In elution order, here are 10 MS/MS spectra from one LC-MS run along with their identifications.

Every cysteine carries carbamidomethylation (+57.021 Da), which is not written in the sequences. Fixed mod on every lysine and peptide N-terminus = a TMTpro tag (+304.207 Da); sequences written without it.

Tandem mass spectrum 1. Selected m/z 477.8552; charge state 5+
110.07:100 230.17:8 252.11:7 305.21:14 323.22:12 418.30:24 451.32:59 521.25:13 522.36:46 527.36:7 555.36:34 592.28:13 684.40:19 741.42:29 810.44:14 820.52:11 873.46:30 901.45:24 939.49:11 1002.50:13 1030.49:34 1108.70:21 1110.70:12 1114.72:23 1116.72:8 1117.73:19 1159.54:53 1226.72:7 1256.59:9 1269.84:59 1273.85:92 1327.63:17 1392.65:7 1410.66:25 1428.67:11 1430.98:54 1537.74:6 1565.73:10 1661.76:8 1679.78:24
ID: IHEGCEEPATHNALAK
Probability correct: 99%
Also possible: none found
Modifications: only the fixed ones
Mass error: -0.3 ppm
Bond coverage: 14 of 15
Peak annotations: immonium H 110.07, int HN 252.11, whole tag 305.21, b1 418.30, y1 451.32, int PATHN 521.25, y2 522.36, a2 527.36, b2 555.36, int PATHNA 592.28, b3 684.40, b4 741.42, y5 820.52, a5 873.46, b5 901.45, a6 1002.50, b6 1030.49, b7 1159.54, y9 1226.72, b8 1256.59, b9 1327.63, b10-H2O 1410.66, b10 1428.67, a11 1537.74, b11 1565.73, b12-H2O 1661.76, b12 1679.78

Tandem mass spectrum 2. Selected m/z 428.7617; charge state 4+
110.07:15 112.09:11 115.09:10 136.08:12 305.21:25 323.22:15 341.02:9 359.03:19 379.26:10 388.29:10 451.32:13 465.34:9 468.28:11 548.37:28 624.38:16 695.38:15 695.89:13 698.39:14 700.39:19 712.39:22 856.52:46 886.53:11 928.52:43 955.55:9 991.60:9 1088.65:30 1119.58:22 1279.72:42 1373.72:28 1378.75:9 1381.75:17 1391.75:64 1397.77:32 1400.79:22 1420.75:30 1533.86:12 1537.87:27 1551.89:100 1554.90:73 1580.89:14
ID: YRPTWRPK
Probability correct: 90%
Also possible: none found
Modifications: only the fixed ones
Mass error: -0.1 ppm
Bond coverage: 5 of 7
Peak annotations: immonium R-NH3 112.09, immonium Y 136.08, whole tag 305.21, y1 451.32, b1 468.28, y2 548.37, b2 624.38, prec^2 856.52, y5 991.60, y6 1088.65

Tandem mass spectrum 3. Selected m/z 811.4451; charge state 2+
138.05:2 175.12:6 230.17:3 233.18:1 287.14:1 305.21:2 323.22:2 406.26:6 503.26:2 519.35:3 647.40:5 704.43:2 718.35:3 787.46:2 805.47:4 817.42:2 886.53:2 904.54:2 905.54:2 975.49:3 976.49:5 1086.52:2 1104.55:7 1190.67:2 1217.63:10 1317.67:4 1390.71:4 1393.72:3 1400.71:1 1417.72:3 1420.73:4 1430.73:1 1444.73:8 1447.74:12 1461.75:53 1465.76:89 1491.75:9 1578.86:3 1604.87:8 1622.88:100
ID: TLQGTVSQAQER
Probability correct: 90%
Also possible: none found
Modifications: only the fixed ones
Mass error: +0.0 ppm
Bond coverage: 9 of 11
Peak annotations: y1 175.12, y2-NH3 287.14, whole tag 305.21, b1 406.26, y4 503.26, b2 519.35, b3 647.40, b4 704.43, y6 718.35, b5-H2O 787.46, b5 805.47, y7 817.42, b6-H2O 886.53, b6 904.54, b6 isotope 905.54, y9 975.49, y10-NH3 1086.52, b9 1190.67

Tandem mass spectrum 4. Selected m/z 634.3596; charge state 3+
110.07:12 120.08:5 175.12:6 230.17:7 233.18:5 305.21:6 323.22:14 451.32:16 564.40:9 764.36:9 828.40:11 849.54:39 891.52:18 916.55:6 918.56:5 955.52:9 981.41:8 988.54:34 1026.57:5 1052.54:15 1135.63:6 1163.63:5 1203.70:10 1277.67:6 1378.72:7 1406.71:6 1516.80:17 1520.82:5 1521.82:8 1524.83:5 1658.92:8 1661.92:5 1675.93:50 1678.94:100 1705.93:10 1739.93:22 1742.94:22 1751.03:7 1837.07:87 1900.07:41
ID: TVEM[+15.9949]RDGEVIK
Probability correct: 90%
Also possible: none found
Modifications: oxidation on M4
Mass error: -0.8 ppm
Bond coverage: 3 of 10
Peak annotations: whole tag 305.21, y1 451.32, y2 564.40, y5 849.54, b6-CH4SO 988.54, b6 1052.54, y8-CH4SO 1203.70, y9-H2O 1378.72

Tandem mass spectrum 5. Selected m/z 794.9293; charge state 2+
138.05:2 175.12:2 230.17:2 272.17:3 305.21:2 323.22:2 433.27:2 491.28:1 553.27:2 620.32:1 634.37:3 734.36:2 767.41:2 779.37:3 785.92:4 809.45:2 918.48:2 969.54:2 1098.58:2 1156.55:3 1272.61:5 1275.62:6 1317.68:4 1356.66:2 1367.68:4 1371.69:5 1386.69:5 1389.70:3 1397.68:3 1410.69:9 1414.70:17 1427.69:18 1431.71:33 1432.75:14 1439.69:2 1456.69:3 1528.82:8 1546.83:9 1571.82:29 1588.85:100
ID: GEENLAGWRPR
Probability correct: 90%
Also possible: none found
Modifications: only the fixed ones
Mass error: -0.1 ppm
Bond coverage: 6 of 10
Peak annotations: y1 175.12, y2 272.17, whole tag 305.21, b2 491.28, b3 620.32, b4 734.36, prec-H2O^2 785.92, b6 918.48, y8 969.54, y9 1098.58, b9 1317.68, prec 1588.85

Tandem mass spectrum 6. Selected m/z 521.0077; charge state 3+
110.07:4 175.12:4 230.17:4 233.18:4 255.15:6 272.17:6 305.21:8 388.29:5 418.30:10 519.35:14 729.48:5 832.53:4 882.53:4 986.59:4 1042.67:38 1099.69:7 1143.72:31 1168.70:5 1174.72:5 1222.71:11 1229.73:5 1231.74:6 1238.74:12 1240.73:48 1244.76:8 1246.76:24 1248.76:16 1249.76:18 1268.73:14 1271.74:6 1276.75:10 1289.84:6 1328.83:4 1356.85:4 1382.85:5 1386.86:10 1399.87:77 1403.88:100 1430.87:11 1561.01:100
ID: ITPIQKPR
Probability correct: 99%
Also possible: none found
Modifications: only the fixed ones
Mass error: +0.3 ppm
Bond coverage: 5 of 7
Peak annotations: y1 175.12, y2-NH3 255.15, y2 272.17, whole tag 305.21, b1 418.30, b2 519.35, b4 729.48, y4 832.53, y6 1042.67, y7 1143.72, b6 1289.84, prec 1561.01

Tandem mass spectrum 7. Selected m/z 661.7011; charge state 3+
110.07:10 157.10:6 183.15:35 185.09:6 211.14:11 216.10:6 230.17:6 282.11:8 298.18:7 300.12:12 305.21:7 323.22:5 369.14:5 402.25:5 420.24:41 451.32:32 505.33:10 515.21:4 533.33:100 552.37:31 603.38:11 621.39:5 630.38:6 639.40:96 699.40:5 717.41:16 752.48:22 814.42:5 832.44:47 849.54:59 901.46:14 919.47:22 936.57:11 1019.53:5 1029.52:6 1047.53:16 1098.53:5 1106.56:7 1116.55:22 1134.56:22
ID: DIPSDSQSPISTK
Probability correct: 99%
Also possible: none found
Modifications: only the fixed ones
Mass error: -0.1 ppm
Bond coverage: 12 of 12
Peak annotations: int PS-CO 157.10, int IP-CO 183.15, int PS 185.09, int IP 211.14, int SQ 216.10, int PSD-H2O 282.11, int IPS 298.18, int PSD 300.12, whole tag 305.21, b1 420.24, y1 451.32, a2 505.33, int PSDSQ 515.21, b2 533.33, y2 552.37, y3-H2O 621.39, b3 630.38, y3 639.40, b4-H2O 699.40, b4 717.41, y4 752.48, b5-H2O 814.42, b5 832.44, y5 849.54, b6-H2O 901.46, b6 919.47, y6 936.57, a7 1019.53, b7-H2O 1029.52, b7 1047.53, a8 1106.56, b8-H2O 1116.55, b8 1134.56

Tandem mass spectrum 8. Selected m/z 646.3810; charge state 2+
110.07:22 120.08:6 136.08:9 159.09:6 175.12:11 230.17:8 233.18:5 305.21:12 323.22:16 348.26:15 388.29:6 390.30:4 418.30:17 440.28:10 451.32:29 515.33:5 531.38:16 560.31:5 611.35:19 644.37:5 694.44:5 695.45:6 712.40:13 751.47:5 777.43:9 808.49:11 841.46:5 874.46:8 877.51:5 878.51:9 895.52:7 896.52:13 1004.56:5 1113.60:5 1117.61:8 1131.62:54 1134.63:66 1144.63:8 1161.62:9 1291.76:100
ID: ITEELNLR
Probability correct: 90%
Also possible: none found
Modifications: only the fixed ones
Mass error: +0.5 ppm
Bond coverage: 5 of 7
Peak annotations: y1 175.12, whole tag 305.21, a1 390.30, b1 418.30, y4 515.33, y5 644.37, b4 777.43, y7 874.46, b6 1004.56, prec 1291.76

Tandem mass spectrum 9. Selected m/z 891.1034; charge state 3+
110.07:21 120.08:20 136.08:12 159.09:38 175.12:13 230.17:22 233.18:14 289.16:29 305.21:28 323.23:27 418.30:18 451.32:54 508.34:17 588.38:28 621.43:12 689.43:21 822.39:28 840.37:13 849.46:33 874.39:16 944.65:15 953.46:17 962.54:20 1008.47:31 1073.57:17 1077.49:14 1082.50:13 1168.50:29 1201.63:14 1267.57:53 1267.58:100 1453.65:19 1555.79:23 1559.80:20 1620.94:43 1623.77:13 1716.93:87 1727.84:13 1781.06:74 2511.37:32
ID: WGCNWCVWQQLCTHK
Probability correct: 99%
Also possible: none found
Modifications: only the fixed ones
Mass error: -0.7 ppm
Bond coverage: 10 of 14
Peak annotations: immonium H 110.07, immonium W 159.09, whole tag 305.21, y1 451.32, y2 588.38, y3 689.43, b4 822.39, y4 849.46, y5 962.54, b5 1008.47, y6-NH3 1073.57, y14-NH3^2 1082.50, b6 1168.50, y7-NH3 1201.63, b7 1267.57, b8 1453.65

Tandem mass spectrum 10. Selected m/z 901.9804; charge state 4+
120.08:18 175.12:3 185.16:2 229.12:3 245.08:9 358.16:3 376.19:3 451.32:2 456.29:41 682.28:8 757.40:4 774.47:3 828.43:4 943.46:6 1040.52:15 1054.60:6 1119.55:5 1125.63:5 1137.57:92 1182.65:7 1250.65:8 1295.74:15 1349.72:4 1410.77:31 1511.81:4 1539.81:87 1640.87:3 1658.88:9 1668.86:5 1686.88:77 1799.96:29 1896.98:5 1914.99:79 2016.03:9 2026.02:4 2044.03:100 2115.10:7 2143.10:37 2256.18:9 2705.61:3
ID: DRHDLIAGIDEFLDEVIVLPPGEWDPAIR
Probability correct: 99%
Also possible: none found
Modifications: only the fixed ones
Mass error: +0.8 ppm
Bond coverage: 20 of 28
Peak annotations: immonium F 120.08, y1 175.12, int DL 229.12, int DE 245.08, int IDE 358.16, int FLD 376.19, y4 456.29, int PPGEWD 682.28, y6 757.40, b4 828.43, y8 943.46, y9 1040.52, b6 1054.60, y10-H2O 1119.55, b7 1125.63, y10 1137.57, b8 1182.65, y11 1250.65, b9 1295.74, y12 1349.72, b10 1410.77, a11 1511.81, b11 1539.81, a12 1658.88, b12-H2O 1668.86, b12 1686.88, b13 1799.96, b14-H2O 1896.98, b14 1914.99, a15 2016.03, b15-H2O 2026.02, b15 2044.03, a16 2115.10, b16 2143.10, b17 2256.18

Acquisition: Taxonomy: Rattus norvegicus. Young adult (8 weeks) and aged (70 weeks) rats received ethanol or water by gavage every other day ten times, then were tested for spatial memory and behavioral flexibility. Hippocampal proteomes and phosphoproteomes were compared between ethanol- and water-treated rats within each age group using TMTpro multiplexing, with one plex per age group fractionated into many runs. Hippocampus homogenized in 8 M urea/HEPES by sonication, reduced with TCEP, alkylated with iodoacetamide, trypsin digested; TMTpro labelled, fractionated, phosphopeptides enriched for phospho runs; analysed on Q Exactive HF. Sample conditions: material: hippocampus; time: aged (70 weeks old at start); tmt mix: ethanol gavage and water gavage rats; fraction: 21. Protease: trypsin. Spectra were acquired on Q Exactive HF.